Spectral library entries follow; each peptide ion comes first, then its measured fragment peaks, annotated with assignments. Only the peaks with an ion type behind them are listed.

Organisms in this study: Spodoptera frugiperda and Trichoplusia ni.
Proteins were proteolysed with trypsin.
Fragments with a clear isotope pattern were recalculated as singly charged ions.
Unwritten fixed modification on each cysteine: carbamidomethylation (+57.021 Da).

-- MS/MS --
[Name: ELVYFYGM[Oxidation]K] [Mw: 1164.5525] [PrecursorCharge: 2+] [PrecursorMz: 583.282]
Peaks
120.081 : 2502 "Imm-F"
129.102 : 786 "y1-H2O"
136.076 : 5669 "Imm-Y"
147.113 : 902 "y1"
215.139 : 8838 "a2"
225.123 : 1626 "b2-H2O"
235.144 : 1813 "VY-CO internal"
243.134 : 6602 "b2"
263.139 : 473 "VY internal"
283.145 : 1483 "YF-CO internal"
287.171 : 669 "y3-CH4SO"
294.149 : 610 "y2"
311.140 : 768 "YF internal"
324.192 : 1598 "b3-H2O"
342.201 : 549 "b3"
351.168 : 2878 "y3"
450.235 : 2590 "y4-CH4SO"
514.234 : 5674 "y4"
597.304 : 4470 "y5-CH4SO"
661.301 : 7344 "y5"
760.365 : 9590 "y6-CH4SO"
824.364 : 10000 "y6"
859.437 : 5684 "y7-CH4SO"
923.434 : 4282 "y7"
Certainty: 99%